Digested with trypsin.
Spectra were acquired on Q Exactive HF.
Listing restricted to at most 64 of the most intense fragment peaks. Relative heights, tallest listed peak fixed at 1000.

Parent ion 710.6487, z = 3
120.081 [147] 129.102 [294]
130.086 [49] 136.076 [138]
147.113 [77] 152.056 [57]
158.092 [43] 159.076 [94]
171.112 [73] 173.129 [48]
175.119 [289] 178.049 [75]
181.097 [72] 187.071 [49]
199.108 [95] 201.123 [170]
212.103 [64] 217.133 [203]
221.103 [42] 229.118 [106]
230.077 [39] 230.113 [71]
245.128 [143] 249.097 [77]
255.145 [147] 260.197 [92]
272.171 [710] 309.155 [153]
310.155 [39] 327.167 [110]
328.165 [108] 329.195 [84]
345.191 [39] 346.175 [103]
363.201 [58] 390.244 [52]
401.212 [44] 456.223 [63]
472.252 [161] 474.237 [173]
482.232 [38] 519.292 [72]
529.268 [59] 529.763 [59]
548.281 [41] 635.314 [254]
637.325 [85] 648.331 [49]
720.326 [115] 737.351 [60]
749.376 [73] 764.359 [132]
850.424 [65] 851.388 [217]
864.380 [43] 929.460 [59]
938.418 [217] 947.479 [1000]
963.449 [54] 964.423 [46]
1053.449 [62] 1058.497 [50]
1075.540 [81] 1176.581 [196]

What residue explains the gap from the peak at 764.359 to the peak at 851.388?
The match is serine (S): gap 87.029, residue mass 87.032.

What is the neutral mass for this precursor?
Neutral mass: 2128.924 Da; formula: (m/z − 1.00728) × 3.

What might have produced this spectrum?
VEYRGDKDNDSSEYAEPR
ID confidence: confident, 99%

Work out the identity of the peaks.
272.171	y(2)+
175.119	y(1)+
635.314	y(5)+
938.418	y(8)+
851.388	y(7)+
201.123	a(2)+
472.252	y(4)+
309.155	y(5)-H2O++
255.145	y(2)-NH3+
136.076	immonium Y
764.359	y(6)+
720.326	b(6)+
229.118	b(2)+
1053.449	y(9)+
963.449	b(8)+
401.212	y(3)+
158.092	y(1)-NH3+
548.281	b(4)+
482.232	b(8)++